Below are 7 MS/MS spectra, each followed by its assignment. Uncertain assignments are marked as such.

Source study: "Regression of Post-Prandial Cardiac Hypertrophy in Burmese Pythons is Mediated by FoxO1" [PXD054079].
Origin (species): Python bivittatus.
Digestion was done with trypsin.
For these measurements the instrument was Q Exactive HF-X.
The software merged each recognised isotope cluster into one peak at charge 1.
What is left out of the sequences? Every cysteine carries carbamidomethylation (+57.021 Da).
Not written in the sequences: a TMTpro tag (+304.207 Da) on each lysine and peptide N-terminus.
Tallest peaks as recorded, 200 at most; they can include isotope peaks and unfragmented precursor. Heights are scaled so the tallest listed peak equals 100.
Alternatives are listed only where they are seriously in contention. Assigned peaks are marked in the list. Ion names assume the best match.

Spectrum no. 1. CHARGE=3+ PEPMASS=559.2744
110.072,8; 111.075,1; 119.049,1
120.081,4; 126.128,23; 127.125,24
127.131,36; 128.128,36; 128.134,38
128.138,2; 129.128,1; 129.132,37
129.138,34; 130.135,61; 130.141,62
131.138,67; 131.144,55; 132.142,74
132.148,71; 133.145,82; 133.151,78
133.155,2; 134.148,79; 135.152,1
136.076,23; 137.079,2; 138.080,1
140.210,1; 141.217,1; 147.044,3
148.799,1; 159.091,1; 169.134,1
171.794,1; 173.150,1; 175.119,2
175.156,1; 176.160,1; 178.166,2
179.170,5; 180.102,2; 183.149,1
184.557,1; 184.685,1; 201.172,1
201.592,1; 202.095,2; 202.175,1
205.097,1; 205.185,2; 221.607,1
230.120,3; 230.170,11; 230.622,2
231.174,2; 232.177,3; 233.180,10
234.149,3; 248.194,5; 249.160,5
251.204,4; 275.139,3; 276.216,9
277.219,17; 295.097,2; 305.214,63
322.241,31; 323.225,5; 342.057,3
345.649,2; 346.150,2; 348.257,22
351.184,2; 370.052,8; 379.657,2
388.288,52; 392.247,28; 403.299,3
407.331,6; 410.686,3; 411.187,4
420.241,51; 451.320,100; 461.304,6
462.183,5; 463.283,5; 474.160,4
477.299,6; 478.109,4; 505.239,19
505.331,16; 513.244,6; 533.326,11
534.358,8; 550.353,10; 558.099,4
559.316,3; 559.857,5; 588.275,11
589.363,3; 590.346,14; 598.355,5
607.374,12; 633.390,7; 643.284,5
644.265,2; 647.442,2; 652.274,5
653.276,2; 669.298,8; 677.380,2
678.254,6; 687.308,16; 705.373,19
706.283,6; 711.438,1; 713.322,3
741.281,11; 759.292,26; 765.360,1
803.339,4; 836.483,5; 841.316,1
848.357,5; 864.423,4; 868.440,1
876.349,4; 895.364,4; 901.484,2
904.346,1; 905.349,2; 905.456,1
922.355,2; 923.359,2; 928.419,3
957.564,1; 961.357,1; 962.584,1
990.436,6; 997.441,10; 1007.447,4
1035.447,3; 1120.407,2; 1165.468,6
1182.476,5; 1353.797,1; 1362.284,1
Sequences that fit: unidentified
Neutral mass: 1674.801 Da

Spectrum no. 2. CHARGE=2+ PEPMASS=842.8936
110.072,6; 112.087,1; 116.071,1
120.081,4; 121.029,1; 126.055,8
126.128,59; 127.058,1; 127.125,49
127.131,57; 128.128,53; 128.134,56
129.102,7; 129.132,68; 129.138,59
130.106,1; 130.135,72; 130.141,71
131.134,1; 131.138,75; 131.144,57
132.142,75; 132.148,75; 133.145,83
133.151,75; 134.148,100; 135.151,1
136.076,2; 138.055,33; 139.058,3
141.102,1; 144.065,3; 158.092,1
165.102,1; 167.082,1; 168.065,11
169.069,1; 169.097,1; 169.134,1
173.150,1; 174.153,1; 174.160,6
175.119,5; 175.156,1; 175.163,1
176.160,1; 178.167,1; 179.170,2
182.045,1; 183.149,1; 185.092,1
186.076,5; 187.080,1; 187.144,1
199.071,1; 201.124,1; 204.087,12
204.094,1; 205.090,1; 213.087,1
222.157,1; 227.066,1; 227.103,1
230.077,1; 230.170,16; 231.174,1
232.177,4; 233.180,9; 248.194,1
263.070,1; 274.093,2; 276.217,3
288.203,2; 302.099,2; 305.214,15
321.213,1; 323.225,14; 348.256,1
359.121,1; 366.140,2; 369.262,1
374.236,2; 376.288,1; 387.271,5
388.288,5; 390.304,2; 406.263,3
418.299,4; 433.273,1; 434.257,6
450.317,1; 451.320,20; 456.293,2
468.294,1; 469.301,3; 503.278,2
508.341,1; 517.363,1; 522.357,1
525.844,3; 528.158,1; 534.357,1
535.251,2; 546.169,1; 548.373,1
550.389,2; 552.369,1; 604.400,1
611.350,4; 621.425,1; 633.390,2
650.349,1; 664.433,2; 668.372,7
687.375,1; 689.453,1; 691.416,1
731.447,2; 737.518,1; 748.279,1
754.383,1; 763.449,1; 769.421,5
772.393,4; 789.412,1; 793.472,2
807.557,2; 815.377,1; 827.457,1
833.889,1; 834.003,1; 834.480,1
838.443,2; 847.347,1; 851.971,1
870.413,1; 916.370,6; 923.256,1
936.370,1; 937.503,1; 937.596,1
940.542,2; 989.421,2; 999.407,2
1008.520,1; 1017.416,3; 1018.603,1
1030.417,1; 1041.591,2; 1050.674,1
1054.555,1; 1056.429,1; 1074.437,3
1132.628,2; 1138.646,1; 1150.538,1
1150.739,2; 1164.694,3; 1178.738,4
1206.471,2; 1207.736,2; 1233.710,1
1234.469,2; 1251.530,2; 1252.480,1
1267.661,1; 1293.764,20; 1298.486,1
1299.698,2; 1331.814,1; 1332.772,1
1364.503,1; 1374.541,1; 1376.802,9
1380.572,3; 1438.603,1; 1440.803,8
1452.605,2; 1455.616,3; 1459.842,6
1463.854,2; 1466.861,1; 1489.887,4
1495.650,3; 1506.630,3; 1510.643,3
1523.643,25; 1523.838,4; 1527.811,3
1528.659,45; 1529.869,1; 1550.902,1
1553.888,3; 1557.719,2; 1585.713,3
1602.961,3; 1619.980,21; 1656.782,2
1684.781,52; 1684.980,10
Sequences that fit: unassigned
Neutral mass: 1683.773 Da

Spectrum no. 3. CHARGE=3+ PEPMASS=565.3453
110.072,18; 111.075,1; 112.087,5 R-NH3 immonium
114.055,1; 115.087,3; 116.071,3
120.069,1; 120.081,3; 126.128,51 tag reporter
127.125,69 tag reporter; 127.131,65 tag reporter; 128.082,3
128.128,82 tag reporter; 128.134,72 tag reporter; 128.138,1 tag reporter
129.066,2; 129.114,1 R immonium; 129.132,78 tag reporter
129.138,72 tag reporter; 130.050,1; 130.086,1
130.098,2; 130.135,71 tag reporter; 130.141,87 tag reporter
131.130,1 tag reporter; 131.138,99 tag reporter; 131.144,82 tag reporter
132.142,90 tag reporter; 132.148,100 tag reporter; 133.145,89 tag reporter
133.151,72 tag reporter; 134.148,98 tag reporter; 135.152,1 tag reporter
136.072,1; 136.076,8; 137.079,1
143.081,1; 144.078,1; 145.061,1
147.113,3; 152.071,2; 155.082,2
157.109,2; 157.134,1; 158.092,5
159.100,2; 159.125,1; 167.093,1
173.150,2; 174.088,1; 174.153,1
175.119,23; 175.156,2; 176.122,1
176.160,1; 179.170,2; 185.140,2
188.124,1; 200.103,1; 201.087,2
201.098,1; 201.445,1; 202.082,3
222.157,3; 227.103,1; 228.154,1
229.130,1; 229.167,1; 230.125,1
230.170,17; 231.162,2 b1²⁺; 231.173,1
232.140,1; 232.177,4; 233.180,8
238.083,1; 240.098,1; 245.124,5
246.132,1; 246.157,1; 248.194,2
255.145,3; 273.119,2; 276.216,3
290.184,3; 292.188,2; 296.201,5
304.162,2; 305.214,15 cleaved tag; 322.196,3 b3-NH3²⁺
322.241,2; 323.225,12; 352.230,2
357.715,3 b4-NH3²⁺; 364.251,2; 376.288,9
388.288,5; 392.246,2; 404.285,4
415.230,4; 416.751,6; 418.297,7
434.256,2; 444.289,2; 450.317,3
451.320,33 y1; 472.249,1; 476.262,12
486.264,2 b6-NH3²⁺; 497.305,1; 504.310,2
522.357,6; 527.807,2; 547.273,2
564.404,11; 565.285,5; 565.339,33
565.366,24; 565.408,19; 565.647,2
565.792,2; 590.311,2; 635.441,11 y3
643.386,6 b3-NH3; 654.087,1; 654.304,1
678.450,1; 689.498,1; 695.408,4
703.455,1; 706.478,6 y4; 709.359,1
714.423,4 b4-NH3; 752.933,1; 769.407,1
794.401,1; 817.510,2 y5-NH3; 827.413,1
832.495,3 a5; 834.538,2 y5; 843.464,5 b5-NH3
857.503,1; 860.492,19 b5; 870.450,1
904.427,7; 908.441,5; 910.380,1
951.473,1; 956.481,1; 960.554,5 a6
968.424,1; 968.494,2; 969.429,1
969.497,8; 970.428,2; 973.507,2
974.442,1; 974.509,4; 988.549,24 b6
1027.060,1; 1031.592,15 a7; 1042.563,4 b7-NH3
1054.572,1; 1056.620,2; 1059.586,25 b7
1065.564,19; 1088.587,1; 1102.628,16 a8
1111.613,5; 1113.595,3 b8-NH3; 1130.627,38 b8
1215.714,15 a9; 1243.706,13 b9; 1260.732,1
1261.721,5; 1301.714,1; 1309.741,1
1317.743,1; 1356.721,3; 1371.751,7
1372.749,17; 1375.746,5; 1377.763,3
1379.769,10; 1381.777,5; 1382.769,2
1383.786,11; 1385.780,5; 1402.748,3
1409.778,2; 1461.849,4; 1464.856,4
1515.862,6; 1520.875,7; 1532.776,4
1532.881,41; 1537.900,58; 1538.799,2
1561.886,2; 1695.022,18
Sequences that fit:
#1 RAQAEQAALK - fairly confident, 85%
Mods: only the fixed ones; Neutral mass: 1693.014 Da; Stretches of unproven order: A2-E5

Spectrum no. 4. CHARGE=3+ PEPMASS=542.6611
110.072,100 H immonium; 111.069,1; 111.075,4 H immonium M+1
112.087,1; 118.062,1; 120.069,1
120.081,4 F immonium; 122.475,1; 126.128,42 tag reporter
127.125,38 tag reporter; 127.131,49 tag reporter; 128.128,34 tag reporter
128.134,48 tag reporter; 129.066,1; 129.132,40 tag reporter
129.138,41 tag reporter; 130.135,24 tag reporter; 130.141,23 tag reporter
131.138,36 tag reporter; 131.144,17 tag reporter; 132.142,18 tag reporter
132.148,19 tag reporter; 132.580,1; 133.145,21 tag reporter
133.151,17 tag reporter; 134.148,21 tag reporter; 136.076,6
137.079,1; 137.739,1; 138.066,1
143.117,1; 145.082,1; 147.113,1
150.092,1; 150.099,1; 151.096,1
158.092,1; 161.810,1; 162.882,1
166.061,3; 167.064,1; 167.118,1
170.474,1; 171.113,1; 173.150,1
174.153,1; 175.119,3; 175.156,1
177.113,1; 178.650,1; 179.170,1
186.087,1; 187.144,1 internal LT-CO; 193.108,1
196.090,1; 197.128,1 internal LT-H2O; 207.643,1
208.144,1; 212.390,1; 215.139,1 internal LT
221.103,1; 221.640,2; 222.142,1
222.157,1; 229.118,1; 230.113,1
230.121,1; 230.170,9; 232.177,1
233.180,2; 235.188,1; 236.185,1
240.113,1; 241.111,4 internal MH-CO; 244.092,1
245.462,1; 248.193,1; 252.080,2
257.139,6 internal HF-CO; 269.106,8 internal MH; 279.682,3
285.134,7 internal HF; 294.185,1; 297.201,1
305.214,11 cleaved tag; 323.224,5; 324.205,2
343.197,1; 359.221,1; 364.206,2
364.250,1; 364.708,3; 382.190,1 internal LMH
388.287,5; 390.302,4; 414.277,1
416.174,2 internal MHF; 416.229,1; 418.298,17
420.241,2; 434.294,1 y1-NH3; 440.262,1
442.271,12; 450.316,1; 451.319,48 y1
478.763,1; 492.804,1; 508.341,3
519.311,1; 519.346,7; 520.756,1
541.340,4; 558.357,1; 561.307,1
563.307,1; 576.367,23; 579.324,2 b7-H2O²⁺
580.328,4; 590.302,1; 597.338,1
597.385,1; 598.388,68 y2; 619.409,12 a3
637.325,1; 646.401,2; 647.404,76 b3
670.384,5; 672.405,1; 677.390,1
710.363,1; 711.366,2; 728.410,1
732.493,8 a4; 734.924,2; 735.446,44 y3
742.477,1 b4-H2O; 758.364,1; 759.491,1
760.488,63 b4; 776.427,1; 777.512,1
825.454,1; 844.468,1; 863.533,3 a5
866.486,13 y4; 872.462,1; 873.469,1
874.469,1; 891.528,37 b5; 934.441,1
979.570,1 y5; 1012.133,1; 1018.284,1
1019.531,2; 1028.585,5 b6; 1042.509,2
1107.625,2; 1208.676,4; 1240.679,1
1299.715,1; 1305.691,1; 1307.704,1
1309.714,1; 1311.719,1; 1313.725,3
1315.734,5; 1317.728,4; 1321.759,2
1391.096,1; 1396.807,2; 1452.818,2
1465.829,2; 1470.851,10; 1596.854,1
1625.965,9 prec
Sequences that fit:
#1 QLTLMHFK - doubtful, 35%
Neutral mass: 1624.961 Da

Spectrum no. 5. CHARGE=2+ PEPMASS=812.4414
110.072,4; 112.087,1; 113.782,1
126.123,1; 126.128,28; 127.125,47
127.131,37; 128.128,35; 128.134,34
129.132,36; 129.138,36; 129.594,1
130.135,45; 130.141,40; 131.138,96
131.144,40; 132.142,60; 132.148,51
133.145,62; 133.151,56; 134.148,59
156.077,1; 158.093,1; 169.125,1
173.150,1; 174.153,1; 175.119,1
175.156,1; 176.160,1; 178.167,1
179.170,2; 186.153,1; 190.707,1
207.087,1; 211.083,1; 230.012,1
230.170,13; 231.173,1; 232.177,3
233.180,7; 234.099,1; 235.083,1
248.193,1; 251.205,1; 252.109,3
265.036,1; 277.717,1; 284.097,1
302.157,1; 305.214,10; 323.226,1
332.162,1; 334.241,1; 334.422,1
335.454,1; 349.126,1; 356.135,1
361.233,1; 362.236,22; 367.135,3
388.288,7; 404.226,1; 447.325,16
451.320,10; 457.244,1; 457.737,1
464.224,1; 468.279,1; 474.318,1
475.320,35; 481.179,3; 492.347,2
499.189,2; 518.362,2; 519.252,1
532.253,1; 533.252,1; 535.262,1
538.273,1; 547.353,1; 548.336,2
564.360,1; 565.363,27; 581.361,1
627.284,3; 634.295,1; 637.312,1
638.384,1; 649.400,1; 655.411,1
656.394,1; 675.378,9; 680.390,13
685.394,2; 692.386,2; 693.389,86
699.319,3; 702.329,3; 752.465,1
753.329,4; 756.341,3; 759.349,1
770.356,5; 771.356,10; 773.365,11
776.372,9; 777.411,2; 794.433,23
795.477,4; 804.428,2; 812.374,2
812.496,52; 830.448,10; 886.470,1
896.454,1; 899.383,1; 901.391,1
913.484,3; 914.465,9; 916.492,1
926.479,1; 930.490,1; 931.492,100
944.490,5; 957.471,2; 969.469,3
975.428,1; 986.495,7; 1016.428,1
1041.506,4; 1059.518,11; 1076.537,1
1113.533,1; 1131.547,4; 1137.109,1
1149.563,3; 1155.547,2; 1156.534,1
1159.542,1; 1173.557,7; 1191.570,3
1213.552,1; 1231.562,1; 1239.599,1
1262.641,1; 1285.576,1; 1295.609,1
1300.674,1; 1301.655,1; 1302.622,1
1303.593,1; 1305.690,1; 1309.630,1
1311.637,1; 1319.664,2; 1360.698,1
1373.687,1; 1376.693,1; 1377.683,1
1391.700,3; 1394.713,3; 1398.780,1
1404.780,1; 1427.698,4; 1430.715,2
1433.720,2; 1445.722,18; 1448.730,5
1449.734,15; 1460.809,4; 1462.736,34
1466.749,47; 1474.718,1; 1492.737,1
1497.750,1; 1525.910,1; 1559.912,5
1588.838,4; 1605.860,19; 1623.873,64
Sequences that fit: unknown
Neutral mass: 1622.868 Da

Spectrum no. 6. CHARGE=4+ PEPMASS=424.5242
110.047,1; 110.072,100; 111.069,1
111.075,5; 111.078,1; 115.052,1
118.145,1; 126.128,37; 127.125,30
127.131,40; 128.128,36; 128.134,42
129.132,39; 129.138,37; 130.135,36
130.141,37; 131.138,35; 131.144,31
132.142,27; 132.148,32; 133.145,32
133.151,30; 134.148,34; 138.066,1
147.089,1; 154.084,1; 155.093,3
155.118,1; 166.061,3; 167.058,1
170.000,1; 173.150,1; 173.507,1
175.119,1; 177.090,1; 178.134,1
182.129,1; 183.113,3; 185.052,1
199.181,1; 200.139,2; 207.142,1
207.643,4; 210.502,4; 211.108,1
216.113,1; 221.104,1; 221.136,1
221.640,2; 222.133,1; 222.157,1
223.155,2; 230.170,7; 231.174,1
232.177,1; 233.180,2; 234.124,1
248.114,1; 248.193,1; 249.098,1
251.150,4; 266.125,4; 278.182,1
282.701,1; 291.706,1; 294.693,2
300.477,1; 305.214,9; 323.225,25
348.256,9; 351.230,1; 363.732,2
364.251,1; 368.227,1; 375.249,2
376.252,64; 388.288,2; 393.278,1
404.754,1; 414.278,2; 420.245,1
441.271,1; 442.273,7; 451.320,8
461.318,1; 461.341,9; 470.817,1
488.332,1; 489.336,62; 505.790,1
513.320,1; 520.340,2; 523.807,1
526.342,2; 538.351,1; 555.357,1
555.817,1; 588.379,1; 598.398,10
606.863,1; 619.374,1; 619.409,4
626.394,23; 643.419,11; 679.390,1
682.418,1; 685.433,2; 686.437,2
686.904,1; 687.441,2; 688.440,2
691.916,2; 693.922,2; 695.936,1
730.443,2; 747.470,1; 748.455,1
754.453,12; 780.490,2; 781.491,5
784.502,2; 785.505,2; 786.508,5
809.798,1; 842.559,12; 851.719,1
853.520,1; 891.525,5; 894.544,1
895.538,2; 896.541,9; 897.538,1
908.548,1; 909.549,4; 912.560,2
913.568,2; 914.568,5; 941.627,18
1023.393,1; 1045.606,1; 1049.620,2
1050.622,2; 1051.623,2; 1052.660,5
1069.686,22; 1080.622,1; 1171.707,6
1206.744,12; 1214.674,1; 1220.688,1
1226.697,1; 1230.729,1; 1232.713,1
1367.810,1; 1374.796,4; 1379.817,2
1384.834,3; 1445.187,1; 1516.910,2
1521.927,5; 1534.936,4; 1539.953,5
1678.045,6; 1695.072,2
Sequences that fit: no confident match
Neutral mass: 1694.068 Da

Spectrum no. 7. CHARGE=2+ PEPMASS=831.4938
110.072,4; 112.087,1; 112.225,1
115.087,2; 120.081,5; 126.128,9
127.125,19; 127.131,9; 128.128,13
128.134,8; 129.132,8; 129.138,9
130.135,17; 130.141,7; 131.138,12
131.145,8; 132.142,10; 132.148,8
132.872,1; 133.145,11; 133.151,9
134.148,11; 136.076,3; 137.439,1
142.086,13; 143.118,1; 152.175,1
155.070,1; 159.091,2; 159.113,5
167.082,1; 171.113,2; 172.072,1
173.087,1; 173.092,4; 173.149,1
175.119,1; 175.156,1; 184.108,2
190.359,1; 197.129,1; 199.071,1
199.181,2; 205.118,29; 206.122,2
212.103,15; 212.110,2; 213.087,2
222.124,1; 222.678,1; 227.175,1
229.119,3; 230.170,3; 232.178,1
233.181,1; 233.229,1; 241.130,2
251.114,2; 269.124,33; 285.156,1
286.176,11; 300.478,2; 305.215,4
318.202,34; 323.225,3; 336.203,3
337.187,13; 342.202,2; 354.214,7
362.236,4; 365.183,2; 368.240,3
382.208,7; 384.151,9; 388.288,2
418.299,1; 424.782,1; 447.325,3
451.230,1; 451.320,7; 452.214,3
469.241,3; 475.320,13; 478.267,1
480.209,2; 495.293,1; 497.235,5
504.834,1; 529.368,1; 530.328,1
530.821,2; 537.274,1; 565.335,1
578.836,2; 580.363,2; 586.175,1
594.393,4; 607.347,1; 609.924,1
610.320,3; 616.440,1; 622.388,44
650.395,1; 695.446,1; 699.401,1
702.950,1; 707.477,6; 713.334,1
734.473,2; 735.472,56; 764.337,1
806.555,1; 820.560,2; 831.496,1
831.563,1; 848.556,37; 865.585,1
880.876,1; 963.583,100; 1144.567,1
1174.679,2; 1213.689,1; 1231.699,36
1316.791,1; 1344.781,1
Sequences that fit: unassigned
Neutral mass: 1660.973 Da